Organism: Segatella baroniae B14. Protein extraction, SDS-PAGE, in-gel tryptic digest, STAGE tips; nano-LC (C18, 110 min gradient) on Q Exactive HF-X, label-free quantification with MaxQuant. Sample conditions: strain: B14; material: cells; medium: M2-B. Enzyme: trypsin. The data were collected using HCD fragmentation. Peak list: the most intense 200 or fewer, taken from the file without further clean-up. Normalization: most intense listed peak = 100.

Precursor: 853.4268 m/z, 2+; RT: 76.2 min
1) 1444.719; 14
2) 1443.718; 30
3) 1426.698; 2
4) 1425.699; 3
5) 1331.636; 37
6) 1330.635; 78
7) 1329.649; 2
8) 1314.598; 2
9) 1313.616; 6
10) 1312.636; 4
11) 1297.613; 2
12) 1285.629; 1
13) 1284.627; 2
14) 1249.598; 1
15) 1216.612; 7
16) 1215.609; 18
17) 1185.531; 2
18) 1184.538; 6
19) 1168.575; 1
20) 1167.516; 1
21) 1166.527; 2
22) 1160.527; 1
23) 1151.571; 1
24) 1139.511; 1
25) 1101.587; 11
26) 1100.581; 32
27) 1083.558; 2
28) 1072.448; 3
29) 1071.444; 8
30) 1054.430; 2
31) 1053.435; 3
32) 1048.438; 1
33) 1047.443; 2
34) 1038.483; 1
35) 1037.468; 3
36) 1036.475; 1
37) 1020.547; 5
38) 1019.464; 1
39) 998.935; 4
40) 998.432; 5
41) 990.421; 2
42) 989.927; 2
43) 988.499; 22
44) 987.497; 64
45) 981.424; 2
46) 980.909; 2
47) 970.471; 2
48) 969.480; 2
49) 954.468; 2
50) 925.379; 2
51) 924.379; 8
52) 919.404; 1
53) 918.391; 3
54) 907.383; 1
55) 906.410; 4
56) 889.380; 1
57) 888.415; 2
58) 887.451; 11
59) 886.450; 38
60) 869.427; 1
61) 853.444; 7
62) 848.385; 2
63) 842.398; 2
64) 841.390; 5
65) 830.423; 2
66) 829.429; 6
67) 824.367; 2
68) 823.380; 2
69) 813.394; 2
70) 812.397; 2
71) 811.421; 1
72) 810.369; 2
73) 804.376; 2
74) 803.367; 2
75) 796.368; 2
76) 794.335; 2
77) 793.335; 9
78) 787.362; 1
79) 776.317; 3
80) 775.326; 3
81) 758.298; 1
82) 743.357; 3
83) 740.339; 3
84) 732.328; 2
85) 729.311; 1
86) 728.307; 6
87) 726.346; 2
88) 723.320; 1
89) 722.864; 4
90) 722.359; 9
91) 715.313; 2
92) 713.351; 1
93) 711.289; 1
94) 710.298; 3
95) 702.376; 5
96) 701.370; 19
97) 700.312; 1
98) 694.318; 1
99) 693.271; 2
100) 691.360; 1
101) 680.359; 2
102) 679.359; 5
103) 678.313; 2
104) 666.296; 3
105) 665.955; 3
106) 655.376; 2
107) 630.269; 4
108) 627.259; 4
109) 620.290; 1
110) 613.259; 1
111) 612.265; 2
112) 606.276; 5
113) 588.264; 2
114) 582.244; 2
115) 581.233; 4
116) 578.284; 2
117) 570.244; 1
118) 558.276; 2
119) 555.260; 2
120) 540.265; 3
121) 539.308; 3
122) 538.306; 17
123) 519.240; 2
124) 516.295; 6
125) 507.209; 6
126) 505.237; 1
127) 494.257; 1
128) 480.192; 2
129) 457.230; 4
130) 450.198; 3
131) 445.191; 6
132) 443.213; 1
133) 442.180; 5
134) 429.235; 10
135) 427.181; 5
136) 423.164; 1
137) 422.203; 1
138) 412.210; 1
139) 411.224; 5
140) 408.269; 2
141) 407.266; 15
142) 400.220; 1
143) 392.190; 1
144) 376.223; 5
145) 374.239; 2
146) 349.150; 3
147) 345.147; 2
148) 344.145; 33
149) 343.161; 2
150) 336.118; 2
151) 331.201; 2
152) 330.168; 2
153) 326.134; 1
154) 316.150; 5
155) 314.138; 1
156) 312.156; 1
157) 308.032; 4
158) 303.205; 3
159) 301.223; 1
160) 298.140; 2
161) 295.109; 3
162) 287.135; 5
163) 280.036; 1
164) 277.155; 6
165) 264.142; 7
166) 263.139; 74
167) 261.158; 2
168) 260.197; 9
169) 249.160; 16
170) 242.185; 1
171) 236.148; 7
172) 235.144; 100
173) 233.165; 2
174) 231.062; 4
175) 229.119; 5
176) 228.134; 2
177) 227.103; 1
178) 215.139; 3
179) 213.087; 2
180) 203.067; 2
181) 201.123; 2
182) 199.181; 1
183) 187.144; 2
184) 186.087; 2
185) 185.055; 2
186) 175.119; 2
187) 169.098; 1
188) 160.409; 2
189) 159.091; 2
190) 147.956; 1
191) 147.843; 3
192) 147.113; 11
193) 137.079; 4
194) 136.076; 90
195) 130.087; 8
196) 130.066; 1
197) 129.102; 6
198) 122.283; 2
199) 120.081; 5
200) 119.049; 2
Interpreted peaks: 147.113 = y1 +K | 260.197 = y2 +I | 407.266 = y3 +F | 538.306 = y4 +M | 701.370 = y5 +Y | 829.429 = y6 +Q | 886.450 = y7 +G | 987.497 = y8 +T | 494.257 = y8^2 | 1100.581 = y9 +I | 1215.609 = y10 +D | 1330.635 = y11 +N[Deamidated] | 1443.718 = y12 +L | 722.359 = y12^2 | 263.139 = b2 +VY | 376.223 = b3 +L | 606.276 = b5 +N[Deamidated]D | 129.102 = y1-18 | 130.087 = y1-17 | 242.185 = y2-18 | 812.397 = y6-17 | 869.427 = y7-17 | 969.480 = y8-18 | 970.471 = y8-17 | 1083.558 = y9-17 | 1312.636 = y11-18 | 1313.616 = y11-17 | 1425.699 = y12-18 | 713.351 = y12-18^2 | 588.264 = b5-18 | 235.144 = a2 | 578.284 = a5 | 186.087 = int. GQ | 187.144 = int. IT-28 | 201.123 = int. LN[Deamidated]-28 | 203.067 = int. N[Deamidated]D-28 | 215.139 = int. IT | 229.119 = int. LN[Deamidated] | 231.062 = int. N[Deamidated]D | 233.165 = int. FI-28 | 249.160 = int. YL-28 | 261.158 = int. FI | 277.155 = int. YL | 287.135 = int. TGQ | 295.109 = int. YM | 312.156 = int. DIT-18 | 330.168 = int. DIT | 344.145 = int. LN[Deamidated]D | 349.150 = int. GQY | 400.220 = int. ITGQ | 442.180 = int. YMF | 445.191 = int. N[Deamidated]DIT | 450.198 = int. TGQY | 457.230 = int. LN[Deamidated]DI | 480.192 = int. GQYM | 507.209 = int. YLN[Deamidated]D | 555.260 = int. YMFI | 120.081 = immonium F | 136.076 = immonium Y | 137.079 = immonium Y 13C | 236.148 = a2 13C | 264.142 = b2 13C | 345.147 = int. LN[Deamidated]D 13C | 408.269 = y3 13C | 539.308 = y4 13C | 702.376 = y5 13C | 722.864 = y12^2 13C | 813.394 = y6-17 13C | 887.451 = y7 13C | 988.499 = y8 13C | 1101.587 = y9 13C | 1216.612 = y10 13C | 1331.636 = y11 13C | 1426.698 = y12-18 13C | 1444.719 = y12 13C
Rank 1: VYLN[Deamidated]DITGQYMFIK
Reliability: confident
Mods: deamidation on N4
Formula: C80H120N16O23S
Precursor error: -2.5 ppm
Explained intensity: 75%
Cleavages seen: 12 of 13
Protein: Outer membrane protein (PBR_0330, D8DXY1)
Precursor neutral mass: 1704.839 Da
Residues whose order the peaks leave open: V1-Y2